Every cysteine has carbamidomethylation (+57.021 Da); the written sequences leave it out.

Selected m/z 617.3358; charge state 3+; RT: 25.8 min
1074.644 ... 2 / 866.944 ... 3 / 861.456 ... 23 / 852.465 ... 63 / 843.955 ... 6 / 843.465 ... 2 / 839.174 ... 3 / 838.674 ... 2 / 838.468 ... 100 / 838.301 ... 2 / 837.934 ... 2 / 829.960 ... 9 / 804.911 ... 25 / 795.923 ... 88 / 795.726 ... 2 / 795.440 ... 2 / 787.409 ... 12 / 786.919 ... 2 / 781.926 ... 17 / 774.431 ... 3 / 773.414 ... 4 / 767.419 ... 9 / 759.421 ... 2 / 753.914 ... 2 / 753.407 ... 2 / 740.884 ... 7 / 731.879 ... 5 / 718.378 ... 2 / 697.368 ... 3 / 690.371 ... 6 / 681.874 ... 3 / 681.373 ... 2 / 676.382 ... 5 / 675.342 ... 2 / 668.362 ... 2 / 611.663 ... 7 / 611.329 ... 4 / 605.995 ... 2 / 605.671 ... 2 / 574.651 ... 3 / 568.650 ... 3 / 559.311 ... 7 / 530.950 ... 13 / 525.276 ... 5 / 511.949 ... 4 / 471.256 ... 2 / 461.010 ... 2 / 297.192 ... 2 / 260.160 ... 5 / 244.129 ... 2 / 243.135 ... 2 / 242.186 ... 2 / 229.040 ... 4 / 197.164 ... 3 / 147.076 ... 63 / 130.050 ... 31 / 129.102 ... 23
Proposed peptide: KLQSPSRARGPGGSPGGLQ
Confidence: very likely, 90%
PTMs: none
Chemical formula: C77H132N28O25
Monoisotopic mass: 1848.9918 Da
Organism: Homo sapiens
Measured neutral mass: 1848.986 Da
Order taken from the database: P5-S14, P15-G16
Assigned peaks:
795.92 b17²⁺
852.47 b18²⁺
147.08 y1
130.05 y1-NH3
804.91 y17²⁺
861.46 y18²⁺
787.41 b17-NH3²⁺
767.42 b16²⁺
740.88 y16²⁺
611.66 parent-NH3³⁺
690.37 b14²⁺
843.96 b18-NH3²⁺
260.16 y2
731.88 y16-H2O²⁺
611.33 parent-H2O³⁺
697.37 y15²⁺
681.87 b14-H2O²⁺ iso1
471.26 y5
681.37 b14-H2O²⁺
243.14 y2-NH3
786.92 b17-H2O²⁺
242.19 b2
843.47 b18-H2O²⁺

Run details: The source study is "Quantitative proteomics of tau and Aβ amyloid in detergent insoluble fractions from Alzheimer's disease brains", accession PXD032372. Source species: Homo sapiens. The sample: material: frontal cortex; clinical group: Alzheimer's disease. The proteins had been digested by Lys-N. Fragmentation: HCD; instrument: Orbitrap Eclipse.